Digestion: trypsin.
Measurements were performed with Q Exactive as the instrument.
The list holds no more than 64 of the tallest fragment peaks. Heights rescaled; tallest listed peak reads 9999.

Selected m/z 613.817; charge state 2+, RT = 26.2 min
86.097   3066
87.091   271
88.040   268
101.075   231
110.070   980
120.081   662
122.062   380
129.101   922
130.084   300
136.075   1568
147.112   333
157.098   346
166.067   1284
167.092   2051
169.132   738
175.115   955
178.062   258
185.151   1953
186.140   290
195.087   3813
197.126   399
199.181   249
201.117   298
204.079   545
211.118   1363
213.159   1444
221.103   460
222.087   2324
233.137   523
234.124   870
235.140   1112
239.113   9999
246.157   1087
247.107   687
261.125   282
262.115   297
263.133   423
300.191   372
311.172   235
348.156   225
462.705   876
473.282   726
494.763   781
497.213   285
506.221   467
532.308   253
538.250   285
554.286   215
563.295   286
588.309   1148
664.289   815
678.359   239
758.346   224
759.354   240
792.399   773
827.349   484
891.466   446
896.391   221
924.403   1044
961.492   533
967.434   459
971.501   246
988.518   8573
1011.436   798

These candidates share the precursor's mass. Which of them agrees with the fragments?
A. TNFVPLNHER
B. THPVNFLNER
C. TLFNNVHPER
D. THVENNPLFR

Which one? B, THPVNFLNER. Series b and y, matched ions: 1 for A, 7 for B, 1 for C and 5 for D.

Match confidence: near certain
Ion assignments:
86.097  Imm-L/I
110.070  Imm-H
120.081  Imm-F
169.132  PV-CO internal
197.126  PV internal
211.118  a2+
221.103  b2-H2O+
239.113  b2+
311.172  PVN internal
494.763  y8++
554.286  y9-H2O++
563.295  y9++
678.359  y5+
792.399  y6+
891.466  y7+
971.501  y8-NH3+
988.518  y8+